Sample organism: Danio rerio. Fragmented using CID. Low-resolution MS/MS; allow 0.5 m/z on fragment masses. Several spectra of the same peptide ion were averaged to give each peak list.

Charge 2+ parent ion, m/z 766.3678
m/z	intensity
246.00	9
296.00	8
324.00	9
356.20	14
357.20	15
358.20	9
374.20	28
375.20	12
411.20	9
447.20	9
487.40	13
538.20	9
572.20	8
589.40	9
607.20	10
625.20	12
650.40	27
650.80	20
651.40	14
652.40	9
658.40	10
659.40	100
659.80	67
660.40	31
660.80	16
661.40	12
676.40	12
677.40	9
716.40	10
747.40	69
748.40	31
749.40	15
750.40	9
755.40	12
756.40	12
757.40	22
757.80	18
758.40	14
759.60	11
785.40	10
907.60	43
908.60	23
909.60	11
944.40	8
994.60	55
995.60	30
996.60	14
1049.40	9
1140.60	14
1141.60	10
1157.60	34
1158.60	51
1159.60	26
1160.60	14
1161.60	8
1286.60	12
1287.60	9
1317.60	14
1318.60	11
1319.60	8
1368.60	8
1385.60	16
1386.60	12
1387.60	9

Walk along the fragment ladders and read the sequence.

Precursor neutral mass is 1530.721 Da (m/z 766.3678, charge state 2+).

Reading from the C-terminal end, the y series starts at water plus a proton (19.018):
y2 246.00: +226.98 = perhaps A + R, or K/Q + V, or L/I + N (order unknown)
y3 374.20: +128.20 = K/Q
y4 487.40: +113.20 = L/I
y5 650.40: +163.00 = Y
y6 747.40: +97.00 = P
y(n) 907.60: +160.20 = perhaps C + G (order unknown)
y(n) 994.60: +87.00 = S
y(n) 1157.60: +163.00 = Y
y(n) 1317.60: +160.00 = perhaps C + G (order unknown)
The gap from the last y ion to the whole peptide (MH+) is 214.13, which corresponds to perhaps D + V, or L/I + T (order unknown)

b series, N-terminal residue first, counted from a proton (1.007):
b(n) 538.20: +537.19 = a gap, not read here
b(n) 625.20: +87.00 = S
b(n) 785.40: +160.20 = perhaps C + G (order unknown)
b(n) 1158.60: +373.20 = a gap, not read here
b(n) 1286.60: +128.00 = K/Q
b(n) 1385.60: +99.00 = V
Remainder from the last b ion to MH+ minus water: 128.12 = K/Q

What the steps support is <214.13><160.00>YS<160.20>PYL(K/Q)V(K/Q); they leave the rest open. L is written for L/I.

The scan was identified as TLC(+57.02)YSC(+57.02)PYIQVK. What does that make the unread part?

214.13: TL, 214.132 by calculation
160.00: C(+57.02), 160.031 by calculation
160.20: C(+57.02), 160.031 by calculation
Whole peptide: calculated 1530.721 Da, measured 1530.721.

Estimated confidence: 0.99
Labelled peaks: 659.40: y10 2+, 747.40: y6, 994.60: y8, 1158.60: b9, 907.60: y7, 1157.60: y9, 748.40: y6 M+1, 995.60: y8 M+1, 374.20: y3, 650.40: y5, 1159.60: b9 M+1, 908.60: y7 M+1, 757.40: parent-H2O 2+, 1385.60: b11, 357.20: b3-H2O or y3-NH3, 1140.60: b9-H2O or y9-NH3, 356.20: y3-H2O, 1317.60: y10, 487.40: y4, 1386.60: b11 M+1, 1286.60: b10, 625.20: b5, 1318.60: y10 M+1, 785.40: b6, 607.20: b5-H2O, 538.20: b4, 1287.60: b10 M+1, 246.00: y2, 1368.60: b11-NH3